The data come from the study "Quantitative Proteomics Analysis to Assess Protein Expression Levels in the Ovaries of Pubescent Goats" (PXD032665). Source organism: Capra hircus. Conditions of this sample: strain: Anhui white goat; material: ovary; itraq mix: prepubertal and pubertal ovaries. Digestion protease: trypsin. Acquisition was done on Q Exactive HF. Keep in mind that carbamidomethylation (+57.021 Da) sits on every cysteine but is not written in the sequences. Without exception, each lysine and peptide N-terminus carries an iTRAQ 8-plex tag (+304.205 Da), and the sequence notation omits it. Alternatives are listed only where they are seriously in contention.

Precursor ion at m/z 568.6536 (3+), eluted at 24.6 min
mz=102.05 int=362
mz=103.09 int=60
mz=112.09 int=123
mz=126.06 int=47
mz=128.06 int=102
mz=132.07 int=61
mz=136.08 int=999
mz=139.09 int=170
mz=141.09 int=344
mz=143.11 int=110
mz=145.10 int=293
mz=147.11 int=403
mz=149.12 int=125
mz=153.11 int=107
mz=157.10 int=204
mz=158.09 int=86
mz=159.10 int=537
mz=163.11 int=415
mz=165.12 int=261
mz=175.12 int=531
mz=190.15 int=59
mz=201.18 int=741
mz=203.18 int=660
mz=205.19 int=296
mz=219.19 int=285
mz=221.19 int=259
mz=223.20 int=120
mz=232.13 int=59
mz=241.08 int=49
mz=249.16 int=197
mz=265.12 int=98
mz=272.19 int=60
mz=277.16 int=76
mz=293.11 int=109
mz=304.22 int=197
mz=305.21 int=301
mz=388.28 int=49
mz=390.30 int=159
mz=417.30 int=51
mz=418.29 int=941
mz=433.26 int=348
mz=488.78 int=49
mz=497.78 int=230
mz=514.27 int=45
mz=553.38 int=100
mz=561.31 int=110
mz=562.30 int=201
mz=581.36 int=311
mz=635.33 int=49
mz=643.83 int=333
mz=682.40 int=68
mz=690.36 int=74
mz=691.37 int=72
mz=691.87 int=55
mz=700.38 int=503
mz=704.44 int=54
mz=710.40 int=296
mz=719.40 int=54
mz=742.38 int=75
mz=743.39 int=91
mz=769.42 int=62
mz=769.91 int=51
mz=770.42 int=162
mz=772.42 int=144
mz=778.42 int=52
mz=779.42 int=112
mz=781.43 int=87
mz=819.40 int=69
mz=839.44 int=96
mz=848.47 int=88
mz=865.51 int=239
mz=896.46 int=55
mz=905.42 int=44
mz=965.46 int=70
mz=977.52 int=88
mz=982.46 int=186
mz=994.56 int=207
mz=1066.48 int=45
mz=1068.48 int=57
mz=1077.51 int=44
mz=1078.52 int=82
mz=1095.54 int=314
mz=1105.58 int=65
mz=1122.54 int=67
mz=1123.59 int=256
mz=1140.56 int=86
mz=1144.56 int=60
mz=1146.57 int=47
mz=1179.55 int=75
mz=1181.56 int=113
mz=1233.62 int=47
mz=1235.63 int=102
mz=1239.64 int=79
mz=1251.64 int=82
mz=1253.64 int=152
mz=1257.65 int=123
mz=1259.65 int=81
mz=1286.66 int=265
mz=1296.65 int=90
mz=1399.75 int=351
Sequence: LYEEGSNKR
How sure: 99%
Formula: C60[13C]14H122N20[15N]2O23
Explained intensity: 36%
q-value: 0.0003
From protein: Proteasome subunit alpha type (PSMA3, A0A452EWR7)
Protein positions: 58-66
Species: Capra hircus
Precursor neutral mass: 1702.939 Da
Stretches of unproven order: S6-K8
Explained peaks:
Imm-Y	136.08
b_1	418.29
y_1	175.12
Imm-E	102.05
y_5^2	433.26
y_8^2	643.83
b_2	581.36
b_3	710.40
y_8	1286.66
y_7	1123.59
y_5	865.51
y_6^2	497.78
y_6	994.56
y_7^2	562.30
a_1	390.30
Imm-R-NH3	112.09
b_4	839.44
y_6-NH3	977.52
y_1-NH3	158.09
a_3	682.40
b_5	896.46
y_3-NH3	704.44
y_6-H2O^2	488.78